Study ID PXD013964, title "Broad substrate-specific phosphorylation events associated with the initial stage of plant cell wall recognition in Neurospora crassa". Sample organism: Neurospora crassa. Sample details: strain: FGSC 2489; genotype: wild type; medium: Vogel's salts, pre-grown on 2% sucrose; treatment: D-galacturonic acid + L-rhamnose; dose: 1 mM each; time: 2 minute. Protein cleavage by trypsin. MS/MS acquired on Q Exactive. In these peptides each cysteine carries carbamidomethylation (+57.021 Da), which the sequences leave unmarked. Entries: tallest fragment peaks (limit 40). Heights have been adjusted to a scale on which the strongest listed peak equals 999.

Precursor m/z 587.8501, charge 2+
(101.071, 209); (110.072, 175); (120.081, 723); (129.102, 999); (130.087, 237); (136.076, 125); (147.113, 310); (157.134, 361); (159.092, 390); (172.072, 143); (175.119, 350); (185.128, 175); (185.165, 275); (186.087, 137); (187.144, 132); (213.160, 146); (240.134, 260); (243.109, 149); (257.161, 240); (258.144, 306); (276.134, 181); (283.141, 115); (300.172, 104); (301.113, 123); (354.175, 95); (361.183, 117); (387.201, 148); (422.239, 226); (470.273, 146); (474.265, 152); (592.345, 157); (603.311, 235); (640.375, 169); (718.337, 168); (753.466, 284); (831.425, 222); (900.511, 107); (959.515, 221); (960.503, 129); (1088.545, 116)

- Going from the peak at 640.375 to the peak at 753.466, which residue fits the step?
  Gap 113.091: leucine or isoleucine (L/I), residue mass 113.084.

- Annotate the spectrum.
    101.071 imm Q
  120.081 imm F
  129.102 y1-H2O
  130.087 y1-NH3
  147.113 y1
  243.109 internal-GNA
  257.161 y2-H2O
  258.144 y2-NH3
  283.141 b3-NH3
  300.172 b3
  354.175 b4-NH3
  422.239 y3
  470.273 b5
  592.345 y5
  640.375 b7
  753.466 b8

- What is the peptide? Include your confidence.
  KGNAVLGIFQK
How sure: 0.99

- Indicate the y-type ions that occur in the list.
  y1, y3 and y5.

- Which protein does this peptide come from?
  Fatty acid synthase subunit alpha (cel-1, V5IMT9), residues 1540 to 1550.

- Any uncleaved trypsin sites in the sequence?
  Missed cleavages: 1; C-terminal to K1.

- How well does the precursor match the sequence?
  The expected m/z is 587.8508, making the error -1.1 ppm.